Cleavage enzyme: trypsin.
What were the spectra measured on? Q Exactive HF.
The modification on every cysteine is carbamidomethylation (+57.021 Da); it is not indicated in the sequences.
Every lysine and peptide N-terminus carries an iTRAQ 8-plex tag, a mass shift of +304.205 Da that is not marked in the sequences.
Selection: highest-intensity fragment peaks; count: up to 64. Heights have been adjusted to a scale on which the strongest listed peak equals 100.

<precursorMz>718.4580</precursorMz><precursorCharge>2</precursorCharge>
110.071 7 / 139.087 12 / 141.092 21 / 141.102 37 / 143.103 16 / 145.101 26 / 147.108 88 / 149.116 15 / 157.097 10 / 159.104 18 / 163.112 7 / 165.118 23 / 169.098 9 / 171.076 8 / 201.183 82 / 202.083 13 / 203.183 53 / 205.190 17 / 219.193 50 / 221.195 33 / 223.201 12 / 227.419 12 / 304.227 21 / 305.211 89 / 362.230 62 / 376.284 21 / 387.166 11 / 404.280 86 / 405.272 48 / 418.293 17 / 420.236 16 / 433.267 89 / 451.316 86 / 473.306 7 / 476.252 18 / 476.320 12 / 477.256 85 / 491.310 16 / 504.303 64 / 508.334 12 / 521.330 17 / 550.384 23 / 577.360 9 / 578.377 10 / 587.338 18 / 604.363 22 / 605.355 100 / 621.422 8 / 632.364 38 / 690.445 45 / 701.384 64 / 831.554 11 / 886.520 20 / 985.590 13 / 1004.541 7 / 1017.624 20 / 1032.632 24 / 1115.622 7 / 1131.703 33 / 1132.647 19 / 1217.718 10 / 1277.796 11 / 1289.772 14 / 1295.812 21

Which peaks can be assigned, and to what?
- y1, 451.316
- y2, 550.384
- y3, 621.422
- y5, 831.554
- y6++, 473.306
- y7, 1032.632
- b1, 404.280
- b2, 491.310
- b3, 605.355
- b6, 886.520
- b7, 985.590
- b3-H2O, 587.338
- a1, 376.284
- a3, 577.360
- cleaved tag, 305.211

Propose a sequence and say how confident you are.
VSNLPAVK
Confidence in the match: 99%

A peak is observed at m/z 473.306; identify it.
m/z 473.306 is due to y6++, that is, the last 6 residues (NLPAVK), charge 2+.

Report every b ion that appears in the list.
b1, b2, b3, b6 and b7.